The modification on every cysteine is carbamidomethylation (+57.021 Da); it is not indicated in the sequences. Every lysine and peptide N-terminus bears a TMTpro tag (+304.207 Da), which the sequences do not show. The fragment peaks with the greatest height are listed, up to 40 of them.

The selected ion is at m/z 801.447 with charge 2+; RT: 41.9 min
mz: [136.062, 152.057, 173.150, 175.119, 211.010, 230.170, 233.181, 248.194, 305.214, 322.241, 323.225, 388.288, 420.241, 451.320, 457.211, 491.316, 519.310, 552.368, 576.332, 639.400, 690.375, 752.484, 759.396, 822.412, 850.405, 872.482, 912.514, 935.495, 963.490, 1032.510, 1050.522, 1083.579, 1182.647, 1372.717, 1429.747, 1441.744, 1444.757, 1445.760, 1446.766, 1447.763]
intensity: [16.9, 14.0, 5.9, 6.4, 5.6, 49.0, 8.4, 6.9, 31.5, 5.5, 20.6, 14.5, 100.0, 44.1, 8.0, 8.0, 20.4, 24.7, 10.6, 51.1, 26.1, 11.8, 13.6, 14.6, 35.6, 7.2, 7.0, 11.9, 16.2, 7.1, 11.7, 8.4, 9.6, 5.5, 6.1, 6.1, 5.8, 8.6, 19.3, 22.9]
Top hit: DVGNCISTK 0.99
Mods: only the fixed ones | Molecular formula: C55[13C]14H118N14[15N]4O22S | Bond coverage: 8 of 8 | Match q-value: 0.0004 | Residues the ladder does not order: none
Peak labels: 420.241 (b1); 639.400 (y3); 451.320 (y1); 850.405 (b5); 305.214 (intact tag); 690.375 (b4); 552.368 (y2); 519.310 (b2); 963.490 (b6); 822.412 (a5); 935.495 (a6); 752.484 (y4); 1050.522 (b7); 576.332 (b3); 1182.647 (y8); 1083.579 (y7); 491.316 (a2); 1032.510 (b7-18); 912.514 (y5)

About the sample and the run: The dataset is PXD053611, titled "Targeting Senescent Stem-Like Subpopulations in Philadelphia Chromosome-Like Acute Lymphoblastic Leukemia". The biological material was derived from Mus musculus. Sample conditions: run type: fraction series; material: leukemia cells from xenograft; health: CRLF2-rearranged Ph-like B-cell acute lymphoblastic leukemia; treatment: ruxolitinib in vivo; extract: TiO2 phosphopeptide enrichment; mixed channels: ruxolitinib 0, 3, 7, 28, 56 days in two xenograft models; fraction: 17. The protease here was trypsin. The mass spectrometer used was Q Exactive HF, with HCD as the fragmentation method.